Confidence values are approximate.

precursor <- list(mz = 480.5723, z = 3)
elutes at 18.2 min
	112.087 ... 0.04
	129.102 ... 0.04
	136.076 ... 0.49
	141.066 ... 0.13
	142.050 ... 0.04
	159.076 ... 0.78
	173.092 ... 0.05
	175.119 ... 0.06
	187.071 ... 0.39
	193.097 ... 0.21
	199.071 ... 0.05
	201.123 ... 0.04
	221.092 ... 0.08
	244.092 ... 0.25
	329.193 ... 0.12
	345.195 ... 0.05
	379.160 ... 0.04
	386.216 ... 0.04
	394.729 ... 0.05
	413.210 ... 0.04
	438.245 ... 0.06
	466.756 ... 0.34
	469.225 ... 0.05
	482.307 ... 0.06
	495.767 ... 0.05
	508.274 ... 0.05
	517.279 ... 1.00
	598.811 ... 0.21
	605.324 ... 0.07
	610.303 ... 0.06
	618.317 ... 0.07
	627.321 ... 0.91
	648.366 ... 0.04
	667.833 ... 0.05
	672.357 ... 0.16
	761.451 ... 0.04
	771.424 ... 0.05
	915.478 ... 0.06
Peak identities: 175.12 [y1], 329.19 [y3], 345.20 [y6++], 394.73 [y7++], 438.25 [y8++], 466.76 [y9++], 517.28 [y10++], 598.81 [y11++], 627.32 [y12++], 187.07 [b2], 244.09 [b3], 672.36 [y6-NH3], 771.42 [y7-NH3], 386.22 [y7-NH3++], 915.48 [y9-NH3], 508.27 [y10-H2O++], 618.32 [y12-H2O++], 159.08 [a2], 193.10 [GY-CO internal], 221.09 [GY internal], 379.16 [GYTG internal], 112.09 [Imm-R-NH3], 136.08 [Imm-Y]
Peptide candidates:
1. DAGYTGSVGFRPGR [confident, 99%]
Chemical formula: C62H94N20O20
Calculated monoisotopic mass: 1438.6953 Da
Explained intensity: 87%
Cleavages seen: 9 of 13
Precursor neutral mass: 1438.695 Da
Order taken from the database: D1-A2, G9-R11, P12-G13

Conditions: The sample: material: biological traces on historical clothing; extract: SDS-PAGE single band, trypsin digest. Digested with trypsin. Spectrometer: Orbitrap Astral.